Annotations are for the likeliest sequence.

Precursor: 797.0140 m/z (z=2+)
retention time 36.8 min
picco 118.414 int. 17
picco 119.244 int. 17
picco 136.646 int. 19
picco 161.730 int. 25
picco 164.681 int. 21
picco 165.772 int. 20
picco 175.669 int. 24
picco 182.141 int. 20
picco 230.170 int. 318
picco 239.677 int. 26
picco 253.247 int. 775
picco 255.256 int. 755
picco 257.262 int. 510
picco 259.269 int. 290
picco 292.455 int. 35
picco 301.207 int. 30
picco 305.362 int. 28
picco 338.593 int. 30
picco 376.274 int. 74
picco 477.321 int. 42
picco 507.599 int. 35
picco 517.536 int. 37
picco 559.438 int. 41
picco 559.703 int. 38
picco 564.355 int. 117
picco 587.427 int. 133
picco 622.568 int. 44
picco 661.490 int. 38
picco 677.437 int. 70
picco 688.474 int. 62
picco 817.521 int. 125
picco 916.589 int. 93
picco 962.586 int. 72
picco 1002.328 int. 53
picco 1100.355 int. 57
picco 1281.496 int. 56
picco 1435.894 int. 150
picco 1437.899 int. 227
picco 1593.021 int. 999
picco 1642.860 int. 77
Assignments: y(1) +K[+229.1629] (376.274); y(2) +T (477.321); y(3) +S (564.355); y(4) +L (677.437); b(1) +[+229.1629]-K[+229.1629] (587.427); b(2) +T (688.474); b(3) +E (817.521); b(4) +V (916.589); a(1) (559.438); prec (1593.021); tag ion (230.170)
What it could be:
#1 [+229.1629]-K[+229.1629]TEVLSTK[+229.1629] - 0.90
Mods: a TMT 6/10/11-plex tag on the N-terminus, a TMT 6/10/11-plex tag on K1 and a TMT 6/10/11-plex tag on K8 | Elemental formula: C63[13C]12H132N13[15N]3O20 | Calculated mass: 1592.0117 Da | Error: +1.1 ppm | Explained intensity: 37% | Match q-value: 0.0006 | Species: Pisum sativum | Neutral mass: 1592.013 Da | Order not fixed by the main ion series: none

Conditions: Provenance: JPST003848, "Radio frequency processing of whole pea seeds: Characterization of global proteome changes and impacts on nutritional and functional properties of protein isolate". Species sampled: Lathyrus oleraceus subsp. oleraceus. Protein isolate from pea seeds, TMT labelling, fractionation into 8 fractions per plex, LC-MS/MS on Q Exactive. Enzyme: trypsin. The spectra were recorded on Q Exactive.